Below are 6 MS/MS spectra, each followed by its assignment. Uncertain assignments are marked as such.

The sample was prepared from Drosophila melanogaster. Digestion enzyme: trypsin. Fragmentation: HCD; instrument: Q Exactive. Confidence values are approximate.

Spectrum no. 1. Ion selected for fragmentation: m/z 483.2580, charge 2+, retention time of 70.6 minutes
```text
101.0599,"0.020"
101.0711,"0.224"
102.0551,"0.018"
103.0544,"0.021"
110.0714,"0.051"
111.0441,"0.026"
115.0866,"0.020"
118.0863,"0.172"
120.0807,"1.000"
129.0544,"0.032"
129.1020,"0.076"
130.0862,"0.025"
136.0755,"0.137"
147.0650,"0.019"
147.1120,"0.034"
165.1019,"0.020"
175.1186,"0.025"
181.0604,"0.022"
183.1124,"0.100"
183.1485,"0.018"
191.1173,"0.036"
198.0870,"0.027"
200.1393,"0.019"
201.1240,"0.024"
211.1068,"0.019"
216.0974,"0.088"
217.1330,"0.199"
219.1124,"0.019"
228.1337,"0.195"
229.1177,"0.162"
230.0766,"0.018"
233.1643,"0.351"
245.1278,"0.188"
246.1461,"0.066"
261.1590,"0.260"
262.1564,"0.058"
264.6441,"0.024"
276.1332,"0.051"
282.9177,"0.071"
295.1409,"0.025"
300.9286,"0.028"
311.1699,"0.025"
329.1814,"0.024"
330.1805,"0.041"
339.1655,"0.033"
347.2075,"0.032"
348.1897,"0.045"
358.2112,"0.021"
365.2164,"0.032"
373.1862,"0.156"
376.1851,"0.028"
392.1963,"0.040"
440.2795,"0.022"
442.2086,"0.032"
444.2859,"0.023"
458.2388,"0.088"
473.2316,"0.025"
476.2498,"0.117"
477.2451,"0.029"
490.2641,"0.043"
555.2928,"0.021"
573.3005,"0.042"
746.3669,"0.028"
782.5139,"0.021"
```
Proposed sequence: FLSQPFQV
Chance of being right: 0.99
Other contenders: none
Theoretical neutral mass: 964.5018 Da
Precursor mass error: -0.4 ppm
Share of listed intensity explained: 76%
Cleavages seen: 6 of 7
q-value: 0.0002
Peak annotations:
m/z 101.0711: imm. Q
m/z 118.0863: y1
m/z 120.0807: imm. F
m/z 183.1124: LS-H2O internal
m/z 198.0870: SQ-H2O internal
m/z 201.1240: LS internal
m/z 216.0974: SQ internal
m/z 217.1330: PF-CO internal
m/z 228.1337: y2-H2O
m/z 229.1177: y2-NH3
m/z 233.1643: a2
m/z 245.1278: PF internal
m/z 246.1461: y2
m/z 261.1590: b2
m/z 276.1332: FQ internal
m/z 311.1699: LSQ-H2O internal
m/z 329.1814: LSQ internal
m/z 330.1805: b3-H2O
m/z 348.1897: b3
m/z 373.1862: QPF internal
m/z 376.1851: y3-NH3
m/z 458.2388: b4-H2O
m/z 473.2316: y4-NH3
m/z 476.2498: b4
m/z 490.2641: y4
m/z 555.2928: b5-H2O
m/z 573.3005: b5

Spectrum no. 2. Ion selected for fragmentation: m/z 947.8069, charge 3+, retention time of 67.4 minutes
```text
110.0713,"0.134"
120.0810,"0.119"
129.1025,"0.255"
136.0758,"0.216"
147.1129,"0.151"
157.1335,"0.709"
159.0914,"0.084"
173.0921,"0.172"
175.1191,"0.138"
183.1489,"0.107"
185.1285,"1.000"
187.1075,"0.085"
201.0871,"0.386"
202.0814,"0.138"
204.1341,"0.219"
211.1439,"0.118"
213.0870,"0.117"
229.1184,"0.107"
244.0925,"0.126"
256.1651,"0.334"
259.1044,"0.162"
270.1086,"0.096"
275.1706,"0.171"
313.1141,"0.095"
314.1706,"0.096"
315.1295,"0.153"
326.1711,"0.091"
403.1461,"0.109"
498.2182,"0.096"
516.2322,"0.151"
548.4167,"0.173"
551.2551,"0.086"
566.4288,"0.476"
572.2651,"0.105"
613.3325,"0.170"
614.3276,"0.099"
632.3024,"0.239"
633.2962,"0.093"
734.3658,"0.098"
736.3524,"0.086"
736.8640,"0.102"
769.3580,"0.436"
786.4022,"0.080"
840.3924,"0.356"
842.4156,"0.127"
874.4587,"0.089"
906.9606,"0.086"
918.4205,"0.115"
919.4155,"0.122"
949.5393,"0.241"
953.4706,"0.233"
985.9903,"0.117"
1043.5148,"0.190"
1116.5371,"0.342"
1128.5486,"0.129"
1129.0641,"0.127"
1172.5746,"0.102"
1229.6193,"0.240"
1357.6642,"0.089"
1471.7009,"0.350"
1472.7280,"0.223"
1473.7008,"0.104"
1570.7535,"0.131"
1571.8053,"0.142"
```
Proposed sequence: ALAENSGINGTEIVN[Deamidated]QLYLAHNNEAGK
Chance of being right: 0.85
Other contenders: ALAENSGIN[Deamidated]GTEIVNQLYLAHNNEAGK 0.10
The site of the modification is ambiguous.
Theoretical neutral mass: 2840.3941 Da
Precursor mass error: +1.7 ppm
Share of listed intensity explained: 62%
Cleavages seen: 16 of 26
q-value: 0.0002
Peak annotations for the leading candidate:
m/z 110.0713: imm. H
m/z 129.1025: y1-H2O
m/z 136.0758: imm. Y
m/z 147.1129: y1
m/z 157.1335: a2
m/z 173.0921: AE-CO internal
m/z 185.1285: b2
m/z 187.1075: y2-NH3
m/z 201.0871: AE internal
m/z 202.0814: NS internal
m/z 204.1341: y2
m/z 244.0925: EN internal
m/z 256.1651: b3
m/z 259.1044: NSG internal
m/z 275.1706: y3
m/z 314.1706: LAE internal
m/z 315.1295: AEN internal
m/z 632.3024: y6
m/z 736.8640: y13++
m/z 769.3580: y7
m/z 786.4022: y14++
m/z 840.3924: y8
m/z 953.4706: y9
m/z 1043.5148: y19++
m/z 1116.5371: y10
m/z 1128.5486: y21++
m/z 1229.6193: y11
m/z 1357.6642: y12
m/z 1472.7280: y13
m/z 1571.8053: y14

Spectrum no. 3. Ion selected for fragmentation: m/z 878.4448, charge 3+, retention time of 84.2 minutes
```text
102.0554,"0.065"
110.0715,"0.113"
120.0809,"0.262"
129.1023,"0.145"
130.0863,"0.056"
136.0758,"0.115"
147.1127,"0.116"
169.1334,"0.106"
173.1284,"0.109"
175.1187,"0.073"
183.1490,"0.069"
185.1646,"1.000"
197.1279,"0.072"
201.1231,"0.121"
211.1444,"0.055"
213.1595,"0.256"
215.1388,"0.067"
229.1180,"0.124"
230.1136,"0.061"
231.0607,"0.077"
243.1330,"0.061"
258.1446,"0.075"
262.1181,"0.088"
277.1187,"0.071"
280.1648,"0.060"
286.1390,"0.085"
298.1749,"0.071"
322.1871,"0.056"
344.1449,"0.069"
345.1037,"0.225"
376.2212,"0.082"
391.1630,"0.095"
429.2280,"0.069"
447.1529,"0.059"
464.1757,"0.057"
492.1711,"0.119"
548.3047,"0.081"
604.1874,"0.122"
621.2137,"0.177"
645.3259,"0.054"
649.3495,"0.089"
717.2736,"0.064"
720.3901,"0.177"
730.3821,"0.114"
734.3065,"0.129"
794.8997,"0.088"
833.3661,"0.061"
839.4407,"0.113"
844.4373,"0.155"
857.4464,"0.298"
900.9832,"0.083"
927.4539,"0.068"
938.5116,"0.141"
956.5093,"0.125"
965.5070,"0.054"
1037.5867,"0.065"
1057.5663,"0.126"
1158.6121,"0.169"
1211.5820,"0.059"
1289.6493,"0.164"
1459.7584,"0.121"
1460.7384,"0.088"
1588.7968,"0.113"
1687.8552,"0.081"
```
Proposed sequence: VIN[Deamidated]DNFEIVEGLMTTVHATTATQK
Chance of being right: 0.45
Other contenders: VINDN[Deamidated]FEIVEGLMTTVHATTATQK 0.40; VINDNFEIVEGLMTTVHATTATQK picked at isotope +1 0.10
Peak annotations for the leading candidate:
m/z 102.0554: imm. E
m/z 110.0715: imm. H
m/z 120.0809: imm. F
m/z 129.1023: y1-H2O
m/z 130.0863: y1-NH3
m/z 147.1127: y1
m/z 173.1284: TV-CO internal
m/z 185.1646: a2
m/z 201.1231: TV internal
m/z 213.1595: b2
m/z 215.1388: EI-CO internal
m/z 229.1180: IN[Deamidated] internal
m/z 230.1136: TQ internal
m/z 231.0607: N[Deamidated]D internal
m/z 243.1330: EI internal
m/z 258.1446: y2-NH3
m/z 262.1181: NF internal
m/z 277.1187: FE internal
m/z 286.1390: VEG internal
m/z 344.1449: IN[Deamidated]D internal
m/z 345.1037: N[Deamidated]DN internal
m/z 376.2212: y3
m/z 391.1630: NFE internal
m/z 429.2280: y8++
m/z 492.1711: N[Deamidated]DNF internal
m/z 548.3047: y5
m/z 645.3259: y12++
m/z 649.3495: y6
m/z 720.3901: y7
m/z 730.3821: y14++
m/z 794.8997: y15++
m/z 833.3661: b7
m/z 839.4407: y8-H2O
m/z 844.4373: y16++
m/z 857.4464: y8
m/z 900.9832: y17++
m/z 938.5116: y9-H2O
m/z 956.5093: y9
m/z 965.5070: y18++
m/z 1057.5663: y10
m/z 1158.6121: y11
m/z 1289.6493: y12
m/z 1459.7584: y14
m/z 1588.7968: y15
m/z 1687.8552: y16

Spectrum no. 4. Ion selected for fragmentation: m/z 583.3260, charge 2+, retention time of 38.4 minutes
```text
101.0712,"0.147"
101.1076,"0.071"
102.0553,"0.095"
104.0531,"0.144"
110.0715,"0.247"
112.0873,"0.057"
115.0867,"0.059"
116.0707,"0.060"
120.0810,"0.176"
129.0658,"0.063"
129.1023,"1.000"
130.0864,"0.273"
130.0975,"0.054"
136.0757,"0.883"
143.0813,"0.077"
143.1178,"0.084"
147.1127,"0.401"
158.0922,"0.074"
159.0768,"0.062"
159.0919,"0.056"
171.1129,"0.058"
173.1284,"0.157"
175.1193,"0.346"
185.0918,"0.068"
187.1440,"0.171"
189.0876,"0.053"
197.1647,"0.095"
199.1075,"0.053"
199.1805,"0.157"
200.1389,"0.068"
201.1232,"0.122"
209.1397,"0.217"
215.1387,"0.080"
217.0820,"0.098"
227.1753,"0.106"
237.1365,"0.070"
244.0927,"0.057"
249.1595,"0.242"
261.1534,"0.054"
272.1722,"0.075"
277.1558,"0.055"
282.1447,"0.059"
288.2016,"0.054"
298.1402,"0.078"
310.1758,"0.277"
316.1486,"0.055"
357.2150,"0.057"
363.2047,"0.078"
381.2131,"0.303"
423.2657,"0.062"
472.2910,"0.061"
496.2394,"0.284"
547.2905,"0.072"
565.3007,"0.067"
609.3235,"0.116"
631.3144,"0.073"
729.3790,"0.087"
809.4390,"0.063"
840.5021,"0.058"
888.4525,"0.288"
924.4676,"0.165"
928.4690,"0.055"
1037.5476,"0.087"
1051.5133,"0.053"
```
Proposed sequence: KLDTVIN[Deamidated]AYK
Chance of being right: 0.99
Other contenders: none
Theoretical neutral mass: 1164.6390 Da
Precursor mass error: -1.4 ppm
Share of listed intensity explained: 46%
Cleavages seen: 8 of 9
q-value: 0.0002
Peak annotations:
m/z 101.1076: a1
m/z 129.1023: y1-H2O
m/z 130.0864: y1-NH3
m/z 136.0757: imm. Y
m/z 147.1127: y1
m/z 298.1402: DTV-H2O internal
m/z 310.1758: y2
m/z 316.1486: DTV internal
m/z 357.2150: b3
m/z 363.2047: y3-H2O
m/z 381.2131: y3
m/z 496.2394: y4
m/z 609.3235: y5
m/z 809.4390: y7
m/z 924.4676: y8
m/z 1037.5476: y9

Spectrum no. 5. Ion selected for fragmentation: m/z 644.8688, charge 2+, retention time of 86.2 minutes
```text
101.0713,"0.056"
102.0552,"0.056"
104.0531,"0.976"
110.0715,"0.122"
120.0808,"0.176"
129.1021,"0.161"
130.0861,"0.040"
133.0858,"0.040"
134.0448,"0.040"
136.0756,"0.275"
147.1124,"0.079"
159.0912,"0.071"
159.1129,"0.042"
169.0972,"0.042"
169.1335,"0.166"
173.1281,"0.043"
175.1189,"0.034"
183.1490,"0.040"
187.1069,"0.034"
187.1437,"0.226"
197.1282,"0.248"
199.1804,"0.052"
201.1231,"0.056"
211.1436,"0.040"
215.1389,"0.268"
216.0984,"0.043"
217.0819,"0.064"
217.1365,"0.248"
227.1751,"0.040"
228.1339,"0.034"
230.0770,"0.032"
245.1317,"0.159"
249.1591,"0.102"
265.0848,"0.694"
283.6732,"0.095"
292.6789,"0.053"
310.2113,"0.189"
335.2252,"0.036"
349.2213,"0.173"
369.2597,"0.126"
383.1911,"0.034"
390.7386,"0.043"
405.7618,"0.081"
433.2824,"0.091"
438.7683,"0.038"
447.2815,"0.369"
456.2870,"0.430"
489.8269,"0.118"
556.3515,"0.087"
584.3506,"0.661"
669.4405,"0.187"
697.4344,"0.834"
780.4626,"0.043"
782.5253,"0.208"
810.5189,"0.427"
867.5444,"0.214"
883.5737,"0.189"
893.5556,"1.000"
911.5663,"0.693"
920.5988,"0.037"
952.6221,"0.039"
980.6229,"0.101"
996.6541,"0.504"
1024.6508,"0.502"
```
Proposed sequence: RIVSQLLTLMD
Chance of being right: 0.99
Other contenders: none
Theoretical neutral mass: 1287.7221 Da
Precursor mass error: +0.8 ppm
Share of listed intensity explained: 79%
Cleavages seen: 8 of 10
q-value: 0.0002
Peak annotations:
m/z 101.0713: imm. Q
m/z 104.0531: imm. M
m/z 134.0448: y1
m/z 159.1129: VS-CO internal
m/z 169.0972: VS-H2O internal
m/z 187.1069: VS internal
m/z 187.1437: LT-CO internal
m/z 197.1282: LT-H2O internal
m/z 199.1804: LL-CO internal
m/z 215.1389: LT internal
m/z 216.0984: SQ internal
m/z 217.1365: LM-CO internal
m/z 227.1751: LL internal
m/z 245.1317: LM internal
m/z 265.0848: y2
m/z 283.6732: b5-H2O++
m/z 292.6789: b5++
m/z 349.2213: b6++
m/z 369.2597: b3
m/z 405.7618: b7++
m/z 447.2815: b8-H2O++
m/z 456.2870: b4
m/z 556.3515: a5
m/z 584.3506: b5
m/z 669.4405: a6
m/z 697.4344: b6
m/z 782.5253: a7
m/z 810.5189: b7
m/z 883.5737: a8
m/z 893.5556: b8-H2O
m/z 911.5663: b8
m/z 996.6541: a9
m/z 1024.6508: b9

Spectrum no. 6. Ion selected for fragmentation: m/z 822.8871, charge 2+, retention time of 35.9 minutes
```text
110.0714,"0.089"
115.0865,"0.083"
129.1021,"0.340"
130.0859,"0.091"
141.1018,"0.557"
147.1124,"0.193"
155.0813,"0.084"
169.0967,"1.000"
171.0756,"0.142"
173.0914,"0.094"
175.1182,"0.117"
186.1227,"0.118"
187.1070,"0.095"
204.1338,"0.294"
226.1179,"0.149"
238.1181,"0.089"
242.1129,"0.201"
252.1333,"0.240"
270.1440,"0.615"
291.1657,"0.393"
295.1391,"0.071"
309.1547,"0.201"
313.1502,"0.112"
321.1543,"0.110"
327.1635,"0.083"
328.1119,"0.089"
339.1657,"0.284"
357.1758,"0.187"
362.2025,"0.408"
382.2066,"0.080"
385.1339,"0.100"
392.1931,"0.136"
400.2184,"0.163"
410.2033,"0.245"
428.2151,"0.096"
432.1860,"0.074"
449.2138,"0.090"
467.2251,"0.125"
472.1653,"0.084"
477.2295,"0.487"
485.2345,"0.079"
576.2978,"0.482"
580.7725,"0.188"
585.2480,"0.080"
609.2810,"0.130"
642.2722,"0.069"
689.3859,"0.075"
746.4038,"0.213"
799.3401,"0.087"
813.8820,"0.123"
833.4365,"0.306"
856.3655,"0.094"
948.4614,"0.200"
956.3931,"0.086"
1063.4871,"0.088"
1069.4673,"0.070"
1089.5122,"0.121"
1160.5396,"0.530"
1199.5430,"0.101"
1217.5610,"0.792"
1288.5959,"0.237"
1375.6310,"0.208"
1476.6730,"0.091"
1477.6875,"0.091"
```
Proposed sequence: PATSAGPDDSGIVDASGK
Chance of being right: 0.99
Other contenders: none
Theoretical neutral mass: 1643.7639 Da
Precursor mass error: -2.6 ppm
Share of listed intensity explained: 85%
Cleavages seen: 16 of 17
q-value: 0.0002
Peak annotations:
m/z 129.1021: y1-H2O
m/z 130.0859: y1-NH3
m/z 141.1018: a2
m/z 147.1124: y1
m/z 155.0813: GP internal
m/z 169.0967: b2
m/z 173.0914: AT internal
m/z 186.1227: y2-H2O
m/z 187.1070: y2-NH3
m/z 204.1338: y2
m/z 226.1179: AGP internal
m/z 252.1333: b3-H2O
m/z 270.1440: b3
m/z 291.1657: y3
m/z 313.1502: SAGP internal
m/z 328.1119: PDD internal
m/z 339.1657: b4-H2O
m/z 357.1758: b4
m/z 362.2025: y4
m/z 385.1339: GPDD internal
m/z 400.2184: a5
m/z 410.2033: b5-H2O
m/z 428.2151: b5
m/z 467.2251: b6-H2O
m/z 472.1653: PDDSG internal
m/z 477.2295: y5
m/z 485.2345: b6
m/z 576.2978: y6
m/z 580.7725: y12++
m/z 585.2480: PDDSGI internal
m/z 609.2810: y13++
m/z 689.3859: y7
m/z 746.4038: y8
m/z 813.8820: precursor-H2O++
m/z 833.4365: y9
m/z 948.4614: y10
m/z 956.3931: b11
m/z 1063.4871: y11
m/z 1069.4673: b12
m/z 1160.5396: y12
m/z 1199.5430: y13-H2O
m/z 1217.5610: y13
m/z 1288.5959: y14
m/z 1375.6310: y15
m/z 1476.6730: y16
m/z 1477.6875: y16 isotope